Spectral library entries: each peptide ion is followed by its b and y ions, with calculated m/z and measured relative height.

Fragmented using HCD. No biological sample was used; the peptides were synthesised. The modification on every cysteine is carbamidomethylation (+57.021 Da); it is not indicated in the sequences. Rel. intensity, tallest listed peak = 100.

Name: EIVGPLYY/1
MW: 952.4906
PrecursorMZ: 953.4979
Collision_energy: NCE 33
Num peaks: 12
182.0812 4 y1
243.1339 32 b2
342.2024 6 b3
345.1445 100 y2
399.2238 9 b4
458.2286 4 y3
496.2766 16 b5
555.2813 52 y4
609.3607 10 b6
612.3028 20 y5
711.3712 6 y6
772.4240 4 b7

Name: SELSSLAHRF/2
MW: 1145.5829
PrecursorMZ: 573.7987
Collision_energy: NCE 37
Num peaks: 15
166.0863 14 y1
217.0819 89 b2
322.1874 17 y2
330.1660 11 b3
365.7034 4 y6^2
409.2194 10 y7^2
417.1980 2 b4
459.2463 23 y3
465.7614 4 y8^2
530.2834 43 y4
643.3674 25 y5
730.3995 51 y6
817.4315 100 y7
930.5156 43 y8
1059.5582 2 y9

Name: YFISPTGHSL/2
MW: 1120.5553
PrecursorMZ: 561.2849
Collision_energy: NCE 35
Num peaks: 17
110.0706 12 H immonium
132.1019 3 y1
219.1339 3 y2
306.1610 15 y6^2
311.1390 96 b2
349.6770 3 y7^2
356.1928 28 y3
406.2191 1 y8^2
413.2143 21 y4
424.2231 5 b3
452.2216 16 b8^2
511.2551 3 b4
514.2620 13 y5
611.3148 100 y6
698.3468 91 y7
811.4308 44 y8
958.4993 8 y9

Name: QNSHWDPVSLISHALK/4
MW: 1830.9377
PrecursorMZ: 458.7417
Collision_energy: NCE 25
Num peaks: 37
147.1128 13 y1
234.1035 1 b4^2
234.6501 3 y4^2
243.1088 3 b2
260.1969 5 y2
278.1661 11 y5^2
290.1799 1 y8^3
327.1432 2 b5^2
331.2340 10 y3
334.7081 20 y6^2
355.5536 51 y10^3
384.6566 14 b6^2
391.2502 14 y7^2
433.1830 6 b7^2
434.7662 100 y8^2
455.9224 1 y12^3
467.1997 6 b4
468.2929 17 y4
482.7172 5 b8^2
484.3004 15 y9^2
501.6087 4 y13^3
526.2332 8 b9^2
530.6193 10 y14^3
532.8268 74 y10^2
555.3250 90 y5
562.6180 2 b15^3
568.6337 8 y15^3
590.3402 10 y11^2
653.2791 1 b5
668.4090 72 y6
683.3799 3 y12^2
768.3060 7 b6
781.4930 13 y7
865.3588 2 b7
868.5251 51 y8
967.5935 5 y9
1051.4592 2 b9

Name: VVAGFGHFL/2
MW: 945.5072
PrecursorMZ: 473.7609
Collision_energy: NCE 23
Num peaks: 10
199.1441 52 b2
270.1812 6 b3
374.6925 4 y7^2
416.2292 3 y3
424.2267 4 y8^2
473.2507 5 y4
620.3191 5 y5
677.3406 18 y6
748.3777 100 y7
847.4461 7 y8

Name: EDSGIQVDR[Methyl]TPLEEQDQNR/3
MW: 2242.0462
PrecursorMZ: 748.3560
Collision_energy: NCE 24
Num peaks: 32
245.0768 5 b2
289.1619 2 y2
332.1089 2 b3
389.1303 4 b4
395.1779 2 y6^2
417.2205 4 y3
459.6992 2 y7^2
502.2144 9 b5
532.2474 5 y4
558.2700 3 b10^2
564.7676 16 y9^2
615.2914 2 y10^2
630.2729 3 b6
660.3060 8 y5
663.3384 3 b12^2
700.3499 8 y11^2
727.8597 3 b13^2
729.3414 3 b7
757.8633 33 y12^2
789.3486 12 y6
792.3810 2 b14^2
807.3975 42 y13^2
856.4103 1 b15^2
871.4268 100 y14^2
918.3912 10 y7
927.9689 9 y15^2
956.4796 16 y16^2
999.9956 19 y17^2
1031.4752 2 y8
1057.5090 2 y18^2
1115.5327 4 b10
1128.5280 8 y9

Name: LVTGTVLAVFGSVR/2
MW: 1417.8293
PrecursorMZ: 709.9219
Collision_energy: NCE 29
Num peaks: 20
175.1190 6 y1
213.1598 44 b2
314.2074 11 b3
361.2194 3 y3
371.2289 4 b4
418.2408 20 y4
472.2766 14 b5
565.3093 37 y5
571.3450 8 b6
603.8457 3 y12^2
664.3777 40 y6
684.4291 3 b7
735.4148 74 y7
755.4662 5 b8
848.4988 100 y8
947.5673 36 y9
1048.6150 17 y10
1105.6365 38 y11
1206.6841 86 y12
1305.7526 2 y13

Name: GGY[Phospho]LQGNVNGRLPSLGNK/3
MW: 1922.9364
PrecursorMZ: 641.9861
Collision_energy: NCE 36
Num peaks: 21
115.0502 2 b2
147.1128 15 y1
216.1343 1 y4^2
261.1557 9 y2
318.1772 14 y3
358.0799 100 b3
431.2613 4 y4
471.1639 11 b4
471.2800 2 y9^2
528.3015 6 y10^2
577.8356 3 y11^2
615.3461 12 y6
634.8571 7 y12^2
663.3679 37 y13^2
727.3972 15 y14^2
728.4301 2 y7
783.9391 11 y15^2
941.5527 6 y9
1055.5956 15 y10
1154.6641 3 y11
1325.7284 5 y13

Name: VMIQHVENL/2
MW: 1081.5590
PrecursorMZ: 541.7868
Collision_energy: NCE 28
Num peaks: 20
132.1019 19 y1
231.1162 72 b2
246.1448 28 y2
344.2002 6 b3
354.6967 1 b6^2
375.1874 3 y3
419.2180 6 b7^2
426.7323 5 y7^2
472.2588 3 b4
474.2558 2 y4
476.2395 11 b8^2
492.2526 4 y8^2
609.3177 26 b5
611.3148 27 y5
708.3862 27 b6
739.3734 22 y6
837.4287 47 b7
852.4574 100 y7
951.4717 28 b8
983.4979 34 y8

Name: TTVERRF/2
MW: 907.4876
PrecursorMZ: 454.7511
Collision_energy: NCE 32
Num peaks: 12
166.0863 5 y1
203.1026 100 b2
322.1874 29 y2
353.7034 32 y5^2
372.2116 80 b6^2
404.2272 29 y6^2
431.2137 12 b4
478.2885 20 y3
587.3148 15 b5
607.3311 7 y4
706.3995 15 y5
807.4471 10 y6

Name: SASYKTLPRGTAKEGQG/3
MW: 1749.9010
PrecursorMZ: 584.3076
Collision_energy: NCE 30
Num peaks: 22
159.0764 46 b2
204.0979 8 y2
246.1084 24 b3
261.1194 6 y3
390.1619 3 y4
409.1718 5 b4
500.7621 21 y10^2
502.7798 6 b9^2
557.3042 19 y11^2
607.8280 96 y12^2
617.3329 36 b12^2
671.8755 91 y13^2
681.3804 10 b13^2
745.9017 12 b14^2
747.3632 4 y8
751.3985 6 b7
753.4072 51 y14^2
774.4125 17 b15^2
796.9232 100 y15^2
832.4418 5 y16^2
1000.5170 6 y10
1214.6488 3 y12

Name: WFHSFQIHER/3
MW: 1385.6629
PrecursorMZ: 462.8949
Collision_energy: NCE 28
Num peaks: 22
175.1190 10 y1
221.1139 17 y3^2
277.6559 5 y4^2
304.1616 17 y2
334.1550 6 b2
341.6852 2 y5^2
353.1608 2 b5^2
415.2194 5 y6^2
417.1901 2 b6^2
441.2205 57 y3
458.7354 24 y7^2
471.2139 9 b3
527.2649 100 y8^2
554.3045 24 y4
558.2460 1 b4
600.7991 31 y9^2
682.3631 12 y5
705.3143 9 b5
829.4315 16 y6
833.3729 7 b6
916.4636 32 y7
946.4570 2 b7